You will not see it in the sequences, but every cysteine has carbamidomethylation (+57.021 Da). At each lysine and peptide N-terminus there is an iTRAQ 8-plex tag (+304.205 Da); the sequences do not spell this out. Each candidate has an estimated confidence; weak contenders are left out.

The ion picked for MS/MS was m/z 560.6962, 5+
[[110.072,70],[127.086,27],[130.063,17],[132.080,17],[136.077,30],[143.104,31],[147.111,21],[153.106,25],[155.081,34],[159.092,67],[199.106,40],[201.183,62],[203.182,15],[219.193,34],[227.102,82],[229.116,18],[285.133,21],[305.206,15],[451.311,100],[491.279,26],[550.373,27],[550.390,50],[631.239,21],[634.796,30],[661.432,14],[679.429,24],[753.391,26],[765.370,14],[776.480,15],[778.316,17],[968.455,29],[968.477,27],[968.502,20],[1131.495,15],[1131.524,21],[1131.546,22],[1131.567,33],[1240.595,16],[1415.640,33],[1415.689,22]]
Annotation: 451.311 y1+, 550.390 y2+, 679.429 y3+, 776.480 y4+, 491.279 b1+, 753.391 b3+, 968.477 b5+, 1131.546 b6+, 634.796 b7++, 1415.689 b8+, 661.432 y3-H2O+, 127.086 internal GP-CO, 155.081 internal GP, 199.106 internal PE-CO, 227.102 internal PE, 229.116 internal EV, 285.133 internal HF, 110.072 immonium H, 136.077 immonium Y, 159.092 immonium W
Sequence: WFDTNYHFIVPELGPEVK
Assignment confidence: 99%
Modifications: only the fixed ones | Explained intensity: 61% | Cleavages seen: 10 of 17 | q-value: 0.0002

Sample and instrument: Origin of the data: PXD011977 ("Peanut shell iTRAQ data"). The sample was prepared from Arachis hypogaea. Sample conditions: run type: fraction series; material: shell; extract: high-pH reversed-phase peptide fraction; itraq channels: mixed treatment conditions. The digest was prepared with trypsin. Run on TripleTOF 5600.